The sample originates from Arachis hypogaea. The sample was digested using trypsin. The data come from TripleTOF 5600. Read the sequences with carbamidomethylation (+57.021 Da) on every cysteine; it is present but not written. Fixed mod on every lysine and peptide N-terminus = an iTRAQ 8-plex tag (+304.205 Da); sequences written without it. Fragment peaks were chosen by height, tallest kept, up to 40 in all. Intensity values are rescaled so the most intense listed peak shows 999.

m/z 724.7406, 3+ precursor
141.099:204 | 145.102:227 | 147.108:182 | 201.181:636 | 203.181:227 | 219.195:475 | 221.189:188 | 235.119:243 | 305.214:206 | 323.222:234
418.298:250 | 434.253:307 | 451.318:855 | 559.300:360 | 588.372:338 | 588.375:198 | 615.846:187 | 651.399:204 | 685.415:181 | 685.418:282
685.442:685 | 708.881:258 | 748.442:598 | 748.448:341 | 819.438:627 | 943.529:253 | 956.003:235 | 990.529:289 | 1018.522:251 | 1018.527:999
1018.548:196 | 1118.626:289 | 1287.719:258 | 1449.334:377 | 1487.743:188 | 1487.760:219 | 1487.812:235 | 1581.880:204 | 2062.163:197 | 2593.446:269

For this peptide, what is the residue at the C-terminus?
It is lysine (K).

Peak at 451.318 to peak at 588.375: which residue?
The residue matching the gap of 137.057 is histidine (H), residue mass 137.059.

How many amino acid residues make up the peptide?
Residue count: 14.

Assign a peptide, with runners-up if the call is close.
RGWDAQVLGEAPHK, 99%

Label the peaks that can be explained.
1018.527 -> b6, 451.318 -> y1, 819.438 -> b4, 559.300 -> b7 2+, 434.253 -> y5-H2O 2+, 685.418 -> y3, 708.881 -> b10 2+, 1287.719 -> b9, 1487.812 -> b11, 305.214 -> whole tag, 588.375 -> y2, 615.846 -> b8 2+